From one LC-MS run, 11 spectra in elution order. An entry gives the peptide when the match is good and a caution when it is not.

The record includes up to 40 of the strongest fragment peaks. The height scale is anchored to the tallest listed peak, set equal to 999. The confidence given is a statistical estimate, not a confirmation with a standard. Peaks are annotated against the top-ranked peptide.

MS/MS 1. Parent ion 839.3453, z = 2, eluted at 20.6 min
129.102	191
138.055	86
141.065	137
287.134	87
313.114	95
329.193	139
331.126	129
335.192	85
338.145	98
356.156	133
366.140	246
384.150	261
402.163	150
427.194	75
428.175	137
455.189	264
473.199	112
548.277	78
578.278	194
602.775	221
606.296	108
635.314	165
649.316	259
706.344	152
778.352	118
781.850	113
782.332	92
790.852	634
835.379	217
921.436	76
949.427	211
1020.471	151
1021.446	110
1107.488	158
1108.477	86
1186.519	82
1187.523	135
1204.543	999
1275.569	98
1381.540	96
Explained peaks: none
Proposed sequence: unidentified
Neutral mass: 1676.676 Da
Part of the spectrum fits: AGGTDAPSANGEAGGESTK, 2+, precursor 838.87. Ions: b4 (287.134) | y3 (335.192) | b5 (402.163) | b6 (473.199) | y6 (578.278) | y7 (649.316) | y8 (778.352) | y9 (835.379) | y10 (949.427) | y12 (1107.488) | y13 (1204.543)

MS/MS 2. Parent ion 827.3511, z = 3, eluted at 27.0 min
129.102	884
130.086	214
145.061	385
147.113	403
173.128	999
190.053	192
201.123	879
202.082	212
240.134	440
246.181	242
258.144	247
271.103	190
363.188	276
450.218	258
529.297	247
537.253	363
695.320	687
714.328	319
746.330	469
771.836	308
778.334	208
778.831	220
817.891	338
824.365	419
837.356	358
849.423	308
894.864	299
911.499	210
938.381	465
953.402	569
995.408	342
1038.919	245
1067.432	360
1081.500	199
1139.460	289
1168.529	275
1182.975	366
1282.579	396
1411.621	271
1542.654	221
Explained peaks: none
Proposed sequence: unassigned
Neutral mass: 2479.031 Da

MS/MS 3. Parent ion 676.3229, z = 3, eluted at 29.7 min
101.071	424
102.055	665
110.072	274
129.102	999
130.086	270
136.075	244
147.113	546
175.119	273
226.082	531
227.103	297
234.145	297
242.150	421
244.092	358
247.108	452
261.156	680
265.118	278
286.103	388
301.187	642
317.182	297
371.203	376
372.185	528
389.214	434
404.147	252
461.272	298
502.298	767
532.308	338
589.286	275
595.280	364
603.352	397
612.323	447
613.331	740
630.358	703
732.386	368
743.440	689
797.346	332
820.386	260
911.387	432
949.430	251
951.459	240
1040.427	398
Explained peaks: none
Proposed sequence: unidentified
Neutral mass: 2025.947 Da

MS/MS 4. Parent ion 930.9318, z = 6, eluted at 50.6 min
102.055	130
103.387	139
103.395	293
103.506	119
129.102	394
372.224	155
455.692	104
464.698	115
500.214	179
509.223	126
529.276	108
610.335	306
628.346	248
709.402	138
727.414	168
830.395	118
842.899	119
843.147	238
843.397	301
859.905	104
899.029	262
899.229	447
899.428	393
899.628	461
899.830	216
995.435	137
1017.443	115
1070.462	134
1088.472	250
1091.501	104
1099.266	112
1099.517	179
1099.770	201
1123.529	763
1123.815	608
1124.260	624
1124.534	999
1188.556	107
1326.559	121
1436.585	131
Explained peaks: none
Proposed sequence: unidentified
Neutral mass: 5579.547 Da

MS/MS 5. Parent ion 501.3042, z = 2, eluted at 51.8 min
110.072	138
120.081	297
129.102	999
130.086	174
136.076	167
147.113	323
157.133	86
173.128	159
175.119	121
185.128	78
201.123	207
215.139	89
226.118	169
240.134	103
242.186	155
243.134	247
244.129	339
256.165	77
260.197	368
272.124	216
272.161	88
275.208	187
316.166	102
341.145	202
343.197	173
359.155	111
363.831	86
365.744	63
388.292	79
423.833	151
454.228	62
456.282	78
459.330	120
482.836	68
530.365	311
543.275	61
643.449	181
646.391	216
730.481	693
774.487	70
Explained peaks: y1 (147.113) | y2 (260.197) | y3 (388.292) | y1-18 (129.102) | y1-17 (130.086) | y2-18 (242.186) | b2-18 (240.134)
Proposed sequence: KELENKLK
Match probability: 0.55
Neutral mass: 1000.594 Da

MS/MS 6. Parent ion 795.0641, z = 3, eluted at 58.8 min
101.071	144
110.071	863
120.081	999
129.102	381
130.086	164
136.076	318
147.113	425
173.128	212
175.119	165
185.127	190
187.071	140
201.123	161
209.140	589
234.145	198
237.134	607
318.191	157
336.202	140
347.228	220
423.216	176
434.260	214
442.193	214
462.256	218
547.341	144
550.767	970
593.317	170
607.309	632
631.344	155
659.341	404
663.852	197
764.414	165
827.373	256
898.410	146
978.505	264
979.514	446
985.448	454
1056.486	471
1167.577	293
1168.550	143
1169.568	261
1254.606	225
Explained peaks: none
Proposed sequence: unknown
Neutral mass: 2382.170 Da

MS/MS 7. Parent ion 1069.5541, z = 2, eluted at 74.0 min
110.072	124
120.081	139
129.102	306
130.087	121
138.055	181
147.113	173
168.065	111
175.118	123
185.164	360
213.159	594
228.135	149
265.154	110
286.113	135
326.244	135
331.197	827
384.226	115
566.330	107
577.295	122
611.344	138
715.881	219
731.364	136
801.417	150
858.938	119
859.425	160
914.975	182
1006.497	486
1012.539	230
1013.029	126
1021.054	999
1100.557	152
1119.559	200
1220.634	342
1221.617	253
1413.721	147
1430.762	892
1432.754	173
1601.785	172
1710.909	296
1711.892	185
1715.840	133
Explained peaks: none
Proposed sequence: unidentified
Neutral mass: 2137.094 Da

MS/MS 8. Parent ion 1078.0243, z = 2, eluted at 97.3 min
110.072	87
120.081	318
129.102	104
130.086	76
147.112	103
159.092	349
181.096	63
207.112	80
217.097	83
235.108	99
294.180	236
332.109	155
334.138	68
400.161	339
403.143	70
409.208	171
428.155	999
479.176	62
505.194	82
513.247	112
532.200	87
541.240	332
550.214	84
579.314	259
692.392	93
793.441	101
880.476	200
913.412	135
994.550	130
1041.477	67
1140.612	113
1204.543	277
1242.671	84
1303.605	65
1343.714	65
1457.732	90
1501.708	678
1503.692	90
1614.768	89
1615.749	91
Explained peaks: none
Proposed sequence: unknown
Neutral mass: 2154.034 Da

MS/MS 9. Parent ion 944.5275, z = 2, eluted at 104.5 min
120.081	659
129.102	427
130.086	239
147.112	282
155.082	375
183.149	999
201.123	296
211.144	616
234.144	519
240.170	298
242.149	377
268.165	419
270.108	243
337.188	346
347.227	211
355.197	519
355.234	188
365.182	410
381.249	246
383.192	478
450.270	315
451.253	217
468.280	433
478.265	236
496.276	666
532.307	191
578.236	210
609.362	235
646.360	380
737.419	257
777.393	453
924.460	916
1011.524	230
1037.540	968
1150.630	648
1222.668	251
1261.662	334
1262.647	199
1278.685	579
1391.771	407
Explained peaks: none
Proposed sequence: no reliable match
Neutral mass: 1887.040 Da

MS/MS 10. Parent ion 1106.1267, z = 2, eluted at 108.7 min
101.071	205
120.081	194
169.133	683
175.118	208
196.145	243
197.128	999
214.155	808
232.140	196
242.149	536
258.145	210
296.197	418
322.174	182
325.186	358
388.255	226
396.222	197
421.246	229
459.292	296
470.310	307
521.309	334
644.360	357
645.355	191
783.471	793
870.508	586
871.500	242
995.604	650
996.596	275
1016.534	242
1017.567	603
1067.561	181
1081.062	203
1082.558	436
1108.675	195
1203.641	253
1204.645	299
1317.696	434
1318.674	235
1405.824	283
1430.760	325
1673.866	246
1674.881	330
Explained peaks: none
Proposed sequence: unassigned
Neutral mass: 2210.239 Da

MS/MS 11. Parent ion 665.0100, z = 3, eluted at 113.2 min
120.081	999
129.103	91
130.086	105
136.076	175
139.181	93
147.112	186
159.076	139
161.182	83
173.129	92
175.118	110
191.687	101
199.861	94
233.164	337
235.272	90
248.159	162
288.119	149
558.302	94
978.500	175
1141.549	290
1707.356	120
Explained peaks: none
Proposed sequence: no reliable match
Neutral mass: 1992.008 Da

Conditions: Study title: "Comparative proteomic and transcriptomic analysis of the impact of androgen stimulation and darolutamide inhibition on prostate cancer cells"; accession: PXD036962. Species sampled: Homo sapiens. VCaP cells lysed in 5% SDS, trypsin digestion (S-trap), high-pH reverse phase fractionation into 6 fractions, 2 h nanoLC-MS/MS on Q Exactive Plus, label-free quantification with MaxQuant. Sample conditions: strain: VCaP; material: prostate cancer cell line. The proteins underwent trypsin digestion. Spectra were acquired by HCD fragmentation; the instrument was Q Exactive Plus.